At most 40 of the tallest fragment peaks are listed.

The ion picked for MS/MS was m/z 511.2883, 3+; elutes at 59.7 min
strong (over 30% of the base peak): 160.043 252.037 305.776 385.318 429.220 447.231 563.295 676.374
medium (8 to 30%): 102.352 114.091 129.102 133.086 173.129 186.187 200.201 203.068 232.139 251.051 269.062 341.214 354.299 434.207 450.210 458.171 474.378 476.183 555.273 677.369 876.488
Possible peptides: {"SDLGAVISLLLW[Dioxidation]GR": 0.40}
Ion assignments:
* 203.068 = b2
* 232.139 = y2
* 450.210 = y3
* 563.295 = y4
* 676.374 = y5
* 876.488 = y7

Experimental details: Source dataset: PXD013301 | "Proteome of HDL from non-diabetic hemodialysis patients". The sample material stems from Homo sapiens. Sample details: material: HDL from plasma; clinical group: hemodialysis, non-diabetic. Digestion: trypsin. The experiment used Q Exactive as its mass spectrometer.